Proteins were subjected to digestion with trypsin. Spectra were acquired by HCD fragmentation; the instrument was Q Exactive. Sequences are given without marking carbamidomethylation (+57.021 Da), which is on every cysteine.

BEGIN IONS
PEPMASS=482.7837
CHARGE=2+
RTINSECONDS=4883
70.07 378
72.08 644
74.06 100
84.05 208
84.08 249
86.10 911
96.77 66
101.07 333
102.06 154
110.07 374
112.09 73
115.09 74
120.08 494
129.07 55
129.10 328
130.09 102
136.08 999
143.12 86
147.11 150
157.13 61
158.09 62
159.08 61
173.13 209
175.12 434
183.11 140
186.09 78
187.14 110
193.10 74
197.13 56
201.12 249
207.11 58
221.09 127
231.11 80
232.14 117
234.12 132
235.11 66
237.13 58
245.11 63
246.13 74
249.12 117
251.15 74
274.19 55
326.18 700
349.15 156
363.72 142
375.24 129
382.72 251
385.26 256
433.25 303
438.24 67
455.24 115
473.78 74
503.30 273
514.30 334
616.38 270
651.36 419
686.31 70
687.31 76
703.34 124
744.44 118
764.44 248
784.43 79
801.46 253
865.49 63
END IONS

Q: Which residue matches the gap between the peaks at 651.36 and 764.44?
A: Observed difference: 113.08. Matching residue: leucine or isoleucine (L/I). Residue mass: 113.08.

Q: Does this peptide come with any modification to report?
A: No.

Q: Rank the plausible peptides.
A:
1. VTLHEPIR, 99%

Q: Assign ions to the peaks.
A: 70.07 = imm. P; 72.08 = imm. V; 74.06 = imm. T; 84.05 = imm. E-H2O; 86.10 = imm. L/I; 102.06 = imm. E; 110.07 = imm. H; 112.09 = imm. R-NH3; 158.09 = y1-NH3+; 173.13 = a2+; 175.12 = y1+; 183.11 = b2-H2O+; 201.12 = b2+; 251.15 = int LH; 326.18 = y5++; 382.72 = y6++; 385.26 = y3+; 433.25 = y7++; 473.78 = p-H2O++; 514.30 = y4+; 651.36 = y5+; 764.44 = y6+; 865.49 = y7+

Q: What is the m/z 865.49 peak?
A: That peak, m/z 865.49, is y7+: the last 7 residues (TLHEPIR), charge 1+.

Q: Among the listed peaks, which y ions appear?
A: y1, y3, y4, y5, y6 and y7.

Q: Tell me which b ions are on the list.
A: b2.

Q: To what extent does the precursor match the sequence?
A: With a calculated m/z of 482.7824, the error comes to +2.8 ppm.